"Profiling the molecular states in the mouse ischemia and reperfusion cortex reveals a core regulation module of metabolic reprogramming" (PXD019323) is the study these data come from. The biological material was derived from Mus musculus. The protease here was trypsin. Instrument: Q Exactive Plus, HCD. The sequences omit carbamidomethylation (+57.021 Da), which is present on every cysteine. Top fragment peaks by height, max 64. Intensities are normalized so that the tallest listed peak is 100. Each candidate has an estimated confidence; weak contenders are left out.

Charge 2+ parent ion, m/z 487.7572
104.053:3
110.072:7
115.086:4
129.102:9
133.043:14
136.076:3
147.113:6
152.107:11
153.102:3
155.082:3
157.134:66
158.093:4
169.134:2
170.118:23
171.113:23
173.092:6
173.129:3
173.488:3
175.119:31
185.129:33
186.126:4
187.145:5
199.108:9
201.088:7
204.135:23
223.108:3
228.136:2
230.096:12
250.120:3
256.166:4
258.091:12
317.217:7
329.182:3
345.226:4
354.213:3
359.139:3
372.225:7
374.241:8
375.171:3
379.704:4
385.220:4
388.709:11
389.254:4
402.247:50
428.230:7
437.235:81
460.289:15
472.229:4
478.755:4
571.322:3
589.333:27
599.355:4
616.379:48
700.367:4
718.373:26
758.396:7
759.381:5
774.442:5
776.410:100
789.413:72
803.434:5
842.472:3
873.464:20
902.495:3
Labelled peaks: 175.119 y1, 345.226 y3, 402.247 y4, 616.379 y5, 776.410 y6, 388.709 y6^2, 873.464 y7, 437.235 y7^2, 199.108 b2, 359.139 b3, 158.093 y1-17, 385.220 y4-17, 599.355 y5-17, 759.381 y6-17, 171.113 a2, 478.755 p-18^2, 228.136 internal GGI, 230.096 internal PC-28, 258.091 internal PC, 329.182 internal K[+86.0368]GG, 375.171 internal CK[+86.0368], 133.043 Imm-C(cam)
Rank 1: TPCK[+86.0368]GGIR
Confidence: 0.90
Not ruled out: -
Modifications: hydroxyisobutyrylation on K4
Calculated mass: 973.5015 Da
Precursor mass error: -1.7 ppm
Backbone bonds with an ion: 6 of 7
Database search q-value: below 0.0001
Species: Mus musculus
Measured neutral mass: 973.500 Da